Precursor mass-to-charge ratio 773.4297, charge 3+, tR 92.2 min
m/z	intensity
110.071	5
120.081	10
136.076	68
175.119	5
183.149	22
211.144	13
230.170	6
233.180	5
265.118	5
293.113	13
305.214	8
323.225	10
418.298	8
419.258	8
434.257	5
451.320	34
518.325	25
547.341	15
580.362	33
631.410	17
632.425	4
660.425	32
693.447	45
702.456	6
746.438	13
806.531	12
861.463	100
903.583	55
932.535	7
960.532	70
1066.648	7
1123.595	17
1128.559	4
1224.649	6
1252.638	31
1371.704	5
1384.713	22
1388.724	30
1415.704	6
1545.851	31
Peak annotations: 451.32 -> y1, 580.36 -> y2, 693.45 -> y3, 806.53 -> y4, 903.58 -> y5, 1066.65 -> y6, 419.26 -> b1, 518.33 -> b2, 631.41 -> b3, 746.44 -> b4, 861.46 -> b5, 960.53 -> b6, 1123.60 -> b7, 1252.64 -> b8, 1415.70 -> b9, 932.54 -> a6, 1224.65 -> a8, 183.15 -> internal PI-CO, 211.14 -> internal PI, 265.12 -> internal YE-CO, 293.11 -> internal YE, 136.08 -> imm Y, 305.21 -> intact tag
Top candidate: [TMTpro]-NVLDDVYEYPILEK[TMTpro] - 99%
Modifications: a TMTpro tag on the N-terminus and a TMTpro tag on K14; Elemental formula: C95[13C]14H170N18[15N]4O32; Mass error: -1.3 ppm; Share of listed intensity explained: 75%; Cleavages seen: 13 of 13; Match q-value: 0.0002; Measured neutral mass: 2317.267 Da

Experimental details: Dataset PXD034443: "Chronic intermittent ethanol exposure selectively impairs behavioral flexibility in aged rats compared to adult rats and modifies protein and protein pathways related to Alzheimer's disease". Sample: Rattus norvegicus. Sample conditions: material: hippocampus; time: aged (70 weeks old at start); tmt mix: ethanol gavage and water gavage rats; fraction: 22. For digestion, trypsin was used. The peptides were measured on Q Exactive HF.